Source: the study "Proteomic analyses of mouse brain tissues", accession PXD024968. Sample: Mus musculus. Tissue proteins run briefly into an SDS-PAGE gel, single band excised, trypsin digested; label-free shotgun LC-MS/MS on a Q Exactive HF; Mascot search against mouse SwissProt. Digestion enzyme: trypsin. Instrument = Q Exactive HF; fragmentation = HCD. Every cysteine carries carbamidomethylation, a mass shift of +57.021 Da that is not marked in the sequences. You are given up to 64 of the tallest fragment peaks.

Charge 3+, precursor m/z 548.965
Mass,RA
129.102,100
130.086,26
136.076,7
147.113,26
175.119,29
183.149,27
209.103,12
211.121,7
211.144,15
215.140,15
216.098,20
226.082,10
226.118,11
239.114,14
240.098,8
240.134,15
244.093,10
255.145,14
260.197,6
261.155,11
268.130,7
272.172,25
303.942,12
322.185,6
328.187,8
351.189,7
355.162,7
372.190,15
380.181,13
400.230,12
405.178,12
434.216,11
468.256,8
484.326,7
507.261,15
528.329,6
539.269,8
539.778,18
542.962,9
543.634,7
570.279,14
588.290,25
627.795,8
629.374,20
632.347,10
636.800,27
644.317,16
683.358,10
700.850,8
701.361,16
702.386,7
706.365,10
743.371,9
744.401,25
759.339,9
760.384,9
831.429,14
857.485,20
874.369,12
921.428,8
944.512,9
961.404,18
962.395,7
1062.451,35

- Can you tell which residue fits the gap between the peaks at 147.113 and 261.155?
  The gap amounts to 114.042; the matching residue is asparagine (N) at residue mass 114.043.

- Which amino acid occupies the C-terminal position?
  Lysine (K)

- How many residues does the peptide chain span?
  14 residues long.

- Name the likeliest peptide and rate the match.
  ELHAHLLAQDKQNK
Confidence: 99%

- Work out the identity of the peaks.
    129.102 y1-18
  130.086 y1-17
  147.113 y1
  215.140 a2
  226.118 b4^2+
  261.155 y2
  322.185 LHA internal
  351.189 b6^2+
  372.190 y3-17
  468.256 y12^3+
  542.962 prec-18^3+
  570.279 b5-18
  588.290 b5
  683.358 b6-18
  701.361 b6
  743.371 y6-17
  760.384 y6
  831.429 y7
  944.512 y8
Looks chimeric with: NEKPLTSDDHCSLK, charge 3, m/z 548.59; its peaks: b2 244.093, y2 260.197, y4 507.261, y5 644.317, y6 759.339, y7 874.369, y8 961.404, y9 1062.451